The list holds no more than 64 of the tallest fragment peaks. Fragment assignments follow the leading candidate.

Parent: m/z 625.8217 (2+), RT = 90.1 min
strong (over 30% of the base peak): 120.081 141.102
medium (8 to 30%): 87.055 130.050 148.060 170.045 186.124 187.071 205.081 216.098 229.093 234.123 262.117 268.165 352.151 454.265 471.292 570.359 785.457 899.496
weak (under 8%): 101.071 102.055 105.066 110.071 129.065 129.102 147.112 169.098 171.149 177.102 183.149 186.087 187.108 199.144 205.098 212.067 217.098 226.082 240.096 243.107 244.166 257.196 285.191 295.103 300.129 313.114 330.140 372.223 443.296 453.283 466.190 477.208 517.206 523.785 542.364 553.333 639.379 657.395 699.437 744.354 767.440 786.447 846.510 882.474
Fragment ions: 148.060 (y1+ +E), 205.081 (y2+ +G), 352.151 (y3+ +F), 466.190 (y4+ +N), 186.124 (b1+ +(cam)-K), 285.191 (b2+ +V), 372.223 (b3+ +S), 471.292 (b4+ +V), 570.359 (b5+ +V), 657.395 (b6+ +S), 785.457 (b7+ +Q), 899.496 (b8+ +N), 523.785 (b9++ +F), 130.050 (y1-H2O+), 187.071 (y2-H2O+), 268.165 (b2-NH3+), 453.283 (b4-H2O+), 454.265 (b4-NH3+), 553.333 (b5-NH3+), 639.379 (b6-H2O+), 767.440 (b7-H2O+), 882.474 (b8-NH3+), 257.196 (a2+), 443.296 (a4+), 542.364 (a5+), 169.098 (VS-H2O internal), 171.149 (VV-CO internal), 177.102 (FG-CO internal), 187.108 (VS internal), 199.144 (VV internal), 205.098 (FG internal), 216.098 (SQ internal), 234.123 (NF-CO internal), 243.107 (QN internal), 262.117 (NF internal), 330.140 (SQN internal), 477.208 (SQNF internal), 87.055 (imm N), 101.071 (imm Q), 102.055 (imm E), 120.081 (imm F)
Peptide matches:
  (cam)-KVSVVSQNFGE [0.85]
Elemental formula: C54H87N15O19
Mass error: -1.1 ppm
Explained intensity: 77%
Bond coverage: 10 of 10
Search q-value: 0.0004
Source protein: Large ribosomal subunit protein bL27 (rpmA, P56050)
Observed mass: 1249.629 Da

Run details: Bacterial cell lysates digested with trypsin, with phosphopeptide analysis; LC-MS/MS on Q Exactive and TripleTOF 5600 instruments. Experimental condition: organism: Helicobacter pylori. The peptides result from digestion with trypsin.